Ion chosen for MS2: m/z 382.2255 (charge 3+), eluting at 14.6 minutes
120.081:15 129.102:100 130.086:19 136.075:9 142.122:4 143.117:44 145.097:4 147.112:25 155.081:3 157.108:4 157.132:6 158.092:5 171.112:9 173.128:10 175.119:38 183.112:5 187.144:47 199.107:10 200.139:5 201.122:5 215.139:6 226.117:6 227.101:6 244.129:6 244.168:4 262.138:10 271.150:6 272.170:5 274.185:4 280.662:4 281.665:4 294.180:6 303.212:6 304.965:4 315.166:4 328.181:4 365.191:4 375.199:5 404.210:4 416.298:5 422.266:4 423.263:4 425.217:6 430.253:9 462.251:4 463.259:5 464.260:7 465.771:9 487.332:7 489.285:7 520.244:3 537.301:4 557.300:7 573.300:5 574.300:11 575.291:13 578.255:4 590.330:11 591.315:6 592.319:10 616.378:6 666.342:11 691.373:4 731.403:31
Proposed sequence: TLAKDEALKR, high, 99%
Modifications: none
Matched intensity: 29%
Bonds covered: 8 of 9
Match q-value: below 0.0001
Source protein: VPS35 endosomal protein-sorting factor-like (Vps35l, Q8BWQ6)
Protein's organism: Mus musculus
Measured neutral mass: 1143.655 Da
Residues the ladder does not order: T1-L2
Marked peaks: 157.108: y1-H2O | 158.092: y1-NH3 | 175.119: y1 | 187.144: a2 | 200.139: y3-NH3^2+ | 215.139: b2 | 244.168: y4^2+ | 303.212: y2 | 315.166: int(AKD) | 365.191: b7^2+ | 416.298: y3 | 430.253: y7^2+ | 465.771: y8^2+ | 487.332: y4 | 616.378: y5 | 731.403: y6

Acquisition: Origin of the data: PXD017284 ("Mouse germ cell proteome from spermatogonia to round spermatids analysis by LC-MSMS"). The sample material stems from Mus musculus. Recorded for this sample: material: male germ cells; fraction: fraction 1. The digestion used trypsin. Fragmentation: HCD; instrument: Q Exactive HF.